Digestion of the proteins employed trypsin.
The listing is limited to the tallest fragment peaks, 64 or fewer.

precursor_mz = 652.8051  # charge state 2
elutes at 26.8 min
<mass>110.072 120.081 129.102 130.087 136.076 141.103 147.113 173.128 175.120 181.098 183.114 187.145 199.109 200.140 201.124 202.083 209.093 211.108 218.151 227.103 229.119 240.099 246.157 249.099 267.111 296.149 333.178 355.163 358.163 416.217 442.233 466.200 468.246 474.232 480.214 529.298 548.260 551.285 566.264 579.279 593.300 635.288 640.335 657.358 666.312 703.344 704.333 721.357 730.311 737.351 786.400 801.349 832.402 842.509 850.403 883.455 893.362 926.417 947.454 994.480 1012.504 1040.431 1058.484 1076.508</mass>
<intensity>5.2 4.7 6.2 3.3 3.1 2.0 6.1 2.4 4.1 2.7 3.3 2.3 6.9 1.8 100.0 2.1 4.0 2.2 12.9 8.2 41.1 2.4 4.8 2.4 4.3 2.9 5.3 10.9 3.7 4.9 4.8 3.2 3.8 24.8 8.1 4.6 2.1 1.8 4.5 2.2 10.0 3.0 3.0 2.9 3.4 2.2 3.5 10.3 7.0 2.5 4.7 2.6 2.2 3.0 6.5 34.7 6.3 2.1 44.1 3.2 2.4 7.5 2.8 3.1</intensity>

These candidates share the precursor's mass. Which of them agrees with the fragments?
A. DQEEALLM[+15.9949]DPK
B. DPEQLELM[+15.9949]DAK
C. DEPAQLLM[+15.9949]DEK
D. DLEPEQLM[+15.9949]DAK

D, peptide DLEPEQLM[+15.9949]DAK. Compare the matched b and y ions: 1 for A, 5 for B, 1 for C and 12 for D.

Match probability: 0.99
Assigned peaks: y1-H2O at 129.102, y1-NH3 at 130.087, y1 at 147.113, EP-CO internal at 199.109, y2-H2O at 200.140, a2 at 201.124, EP-H2O internal at 209.093, b2-H2O at 211.108, y2 at 218.151, EP internal at 227.103, b2 at 229.119, y3 at 333.178, PEQ internal at 355.163, b3 at 358.163, y4-CH4SO at 416.217, y8-CH4SO²⁺ at 442.233, PEQL internal at 468.246, y8²⁺ at 474.232, y4 at 480.214, y5-CH4SO at 529.298, y5 at 593.300, y6-CH4SO at 657.358, y6-H2O at 703.344, y6-NH3 at 704.333, y6 at 721.357, PEQLM[+15.9949]D internal at 730.311, y7-CH4SO at 786.400, y7 at 850.403, y8-CH4SO at 883.455, y8 at 947.454, y9-CH4SO at 1012.504, y9-H2O at 1058.484, y9 at 1076.508